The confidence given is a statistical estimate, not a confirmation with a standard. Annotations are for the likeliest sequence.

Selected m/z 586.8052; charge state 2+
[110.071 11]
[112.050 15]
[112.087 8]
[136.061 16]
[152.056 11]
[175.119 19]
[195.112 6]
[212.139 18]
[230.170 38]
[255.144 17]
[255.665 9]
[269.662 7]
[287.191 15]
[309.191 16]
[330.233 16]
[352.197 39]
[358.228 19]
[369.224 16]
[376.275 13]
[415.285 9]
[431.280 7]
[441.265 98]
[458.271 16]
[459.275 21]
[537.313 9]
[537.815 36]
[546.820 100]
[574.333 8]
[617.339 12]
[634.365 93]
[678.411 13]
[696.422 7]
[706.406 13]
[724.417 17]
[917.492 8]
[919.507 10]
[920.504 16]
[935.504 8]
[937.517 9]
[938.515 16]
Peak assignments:
175.12,y1
369.22,y3
537.31,y5
634.37,y6
287.19,b1
358.23,b2
255.14,y2-NH3
352.20,y3-NH3
617.34,y6-NH3
441.27,b3-H3PO4
706.41,b6-H3PO4
330.23,a2
537.82,prec-H3PO4^2+
195.11,int PP
112.09,immonium R-NH3
230.17,cleaved tag
ID: [TMT6plex]-GAT[Phospho]PPAPPR, probability 99%
Mods: a TMT 6/10/11-plex tag on the N-terminus and phosphorylation on T3 | Formula: C46[13C]4H83N13[15N]O16P | Monoisotopic mass: 1171.5954 Da | Precursor mass error: +0.4 ppm | Share of listed intensity explained: 54% | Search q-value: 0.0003 | From protein: Sterile alpha motif domain-containing protein 1 (SAMD1, Q6SPF0) | Location: 105-113 | Stretches of unproven order: P5-A6

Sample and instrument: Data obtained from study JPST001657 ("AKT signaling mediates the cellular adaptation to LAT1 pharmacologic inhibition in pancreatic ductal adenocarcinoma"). Organism(s): Homo sapiens. Proteins were subjected to digestion with trypsin. Measurements were performed with Q Exactive as the instrument.